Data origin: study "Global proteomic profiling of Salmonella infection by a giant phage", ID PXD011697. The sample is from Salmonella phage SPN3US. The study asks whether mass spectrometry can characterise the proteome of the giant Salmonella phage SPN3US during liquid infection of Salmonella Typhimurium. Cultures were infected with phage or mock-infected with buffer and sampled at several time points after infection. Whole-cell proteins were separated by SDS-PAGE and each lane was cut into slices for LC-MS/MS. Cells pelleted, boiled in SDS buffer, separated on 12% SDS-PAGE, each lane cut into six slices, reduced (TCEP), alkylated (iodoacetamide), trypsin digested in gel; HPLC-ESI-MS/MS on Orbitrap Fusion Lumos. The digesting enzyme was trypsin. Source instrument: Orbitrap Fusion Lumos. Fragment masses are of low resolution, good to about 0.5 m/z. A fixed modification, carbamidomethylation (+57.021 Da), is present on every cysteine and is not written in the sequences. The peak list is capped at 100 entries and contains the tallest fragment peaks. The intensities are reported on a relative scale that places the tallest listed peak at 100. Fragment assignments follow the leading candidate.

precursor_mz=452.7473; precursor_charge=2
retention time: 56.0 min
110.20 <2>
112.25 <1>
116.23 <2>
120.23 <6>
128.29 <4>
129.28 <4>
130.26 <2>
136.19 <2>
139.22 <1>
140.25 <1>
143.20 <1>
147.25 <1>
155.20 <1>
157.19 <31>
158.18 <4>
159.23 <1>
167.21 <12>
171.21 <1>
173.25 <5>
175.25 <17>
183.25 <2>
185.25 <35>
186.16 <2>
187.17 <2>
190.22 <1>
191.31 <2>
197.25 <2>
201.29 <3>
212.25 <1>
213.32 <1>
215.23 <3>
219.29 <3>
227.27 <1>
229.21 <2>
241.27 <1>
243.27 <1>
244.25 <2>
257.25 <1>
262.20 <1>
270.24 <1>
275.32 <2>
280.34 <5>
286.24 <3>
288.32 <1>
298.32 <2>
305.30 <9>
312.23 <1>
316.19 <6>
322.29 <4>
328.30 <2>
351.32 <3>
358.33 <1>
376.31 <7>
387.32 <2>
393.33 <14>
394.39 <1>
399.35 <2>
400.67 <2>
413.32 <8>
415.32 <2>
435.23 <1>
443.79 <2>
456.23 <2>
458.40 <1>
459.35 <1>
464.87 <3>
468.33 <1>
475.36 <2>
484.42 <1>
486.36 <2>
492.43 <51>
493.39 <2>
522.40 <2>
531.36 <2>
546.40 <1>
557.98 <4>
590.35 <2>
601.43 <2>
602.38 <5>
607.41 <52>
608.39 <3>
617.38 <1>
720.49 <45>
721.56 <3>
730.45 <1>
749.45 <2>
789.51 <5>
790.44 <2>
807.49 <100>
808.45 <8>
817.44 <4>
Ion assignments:
- y7, 807.49
- y5, 607.41
- y4, 492.43
- y6, 720.49
- b2, 185.25
- a2, 157.19
- y1, 175.25
- y3, 393.33
- b2-H2O, 167.21
- y2-NH3, 305.30
- y7 iso1, 808.45
- b4, 413.32
- y3-NH3, 376.31
- Imm-F, 120.23
- b3-H2O, 280.34
- y7-H2O, 789.51
- y2, 322.29
- y5 iso1, 608.39
- y6 iso1, 721.56
- b3, 298.32
- y5-NH3, 590.35
- y4 iso1, 493.39
- y7-H2O iso1, 790.44
- y3 iso1, 394.39
Interpretation: PSIDVAFR (confidence 99%)
Modified residues: none | Chemical formula: C41H65N11O12 | Calculated monoisotopic mass: 903.4814 Da | Precursor error: -1.5 ppm | Share of listed intensity explained: 76% | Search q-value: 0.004 | Residues whose order the peaks leave open: none